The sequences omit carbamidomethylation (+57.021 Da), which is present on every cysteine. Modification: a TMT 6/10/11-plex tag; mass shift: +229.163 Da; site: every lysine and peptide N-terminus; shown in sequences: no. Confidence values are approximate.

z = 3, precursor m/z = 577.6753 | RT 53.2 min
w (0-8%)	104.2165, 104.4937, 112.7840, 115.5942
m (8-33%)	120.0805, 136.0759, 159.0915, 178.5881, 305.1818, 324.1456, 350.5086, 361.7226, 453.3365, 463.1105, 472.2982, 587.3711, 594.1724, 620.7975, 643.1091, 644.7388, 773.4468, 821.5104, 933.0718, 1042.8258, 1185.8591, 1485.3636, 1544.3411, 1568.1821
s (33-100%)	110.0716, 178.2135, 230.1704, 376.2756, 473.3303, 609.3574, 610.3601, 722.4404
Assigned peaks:
- 110.0716: Imm-H
- 473.3303: y2
- 230.1704: tag ion
- 376.2756: y1
- 609.3574: b3
- 722.4404: b4
- 305.1818: b3^2
- 472.2982: b2
- 587.3711: y3
- 159.0915: Imm-W
- 821.5104: b5
- 324.1456: int(HW)
- 361.7226: b4^2
- 773.4468: y4
Candidate peptides:
1. ELHLVHWNPK (confidence 99%)
Modified residues: only the fixed ones | Theoretical neutral mass: 1730.0034 Da | Error: +0.4 ppm | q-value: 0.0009 | Protein: Carbonic anhydrase 3 (Ca3, P16015) | Protein positions: 117-126 | Taxon: Mus musculus | Peptide ends: one end was not made by the enzyme | Residues the ladder does not order: E1-L2

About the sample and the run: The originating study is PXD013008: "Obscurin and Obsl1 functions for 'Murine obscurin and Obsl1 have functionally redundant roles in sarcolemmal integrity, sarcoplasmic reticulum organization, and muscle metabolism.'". Sample source (organism): Mus musculus. Conditions of this sample: run type: fraction series; material: tibialis anterior muscle. The digestion used trypsin. Acquisition: HCD on LTQ Orbitrap Elite.